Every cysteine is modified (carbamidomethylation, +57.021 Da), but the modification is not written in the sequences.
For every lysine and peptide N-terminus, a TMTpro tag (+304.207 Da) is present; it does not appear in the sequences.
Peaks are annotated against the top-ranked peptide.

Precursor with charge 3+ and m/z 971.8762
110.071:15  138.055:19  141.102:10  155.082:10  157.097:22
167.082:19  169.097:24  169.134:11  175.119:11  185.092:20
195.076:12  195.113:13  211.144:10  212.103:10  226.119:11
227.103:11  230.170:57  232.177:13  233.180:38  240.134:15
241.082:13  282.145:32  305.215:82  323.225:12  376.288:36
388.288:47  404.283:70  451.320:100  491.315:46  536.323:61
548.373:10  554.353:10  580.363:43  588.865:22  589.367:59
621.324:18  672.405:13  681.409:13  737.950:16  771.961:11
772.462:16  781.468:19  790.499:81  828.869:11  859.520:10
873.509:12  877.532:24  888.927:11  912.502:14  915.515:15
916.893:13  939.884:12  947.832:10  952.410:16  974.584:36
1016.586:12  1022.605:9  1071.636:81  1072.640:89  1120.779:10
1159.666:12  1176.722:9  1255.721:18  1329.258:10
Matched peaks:
- y1, 451.320
- y2, 580.363
- y4, 790.499
- y5, 877.532
- y6, 974.584
- y7, 1071.636
- y7^2+, 536.323
- y9, 1255.721
- b1, 404.283
- b2, 491.315
- b5^2+, 554.353
- y5-H2O, 859.520
- b6-H3PO4, 1176.722
- b6-H3PO4^2+, 588.865
- a1, 376.288
- SP-CO internal, 157.097
- SP-H2O internal, 167.082
- SP internal, 185.092
- PP internal, 195.113
- PL internal, 211.144
- PSP internal, 282.145
- PPSPLE internal, 621.324
- tag ion, 305.215
- y7 isotope, 1072.640
Match: VSPSKS[+79.9663]PSLSPSPPSPLEK (85%) or VSPSKSPSLS[+79.9663]PSPPSPLEK (5%)
Localization is not certain.
Error: -0.5 ppm; Share of listed intensity explained: 59%; Cleavages seen: 10 of 18; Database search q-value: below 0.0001

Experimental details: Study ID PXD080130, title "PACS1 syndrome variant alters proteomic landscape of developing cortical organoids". This one is from Homo sapiens. Conditions of this sample: material: cortical organoids. Enzymatic digestion was performed using trypsin. Instrument: Orbitrap Fusion Lumos; fragmentation: HCD.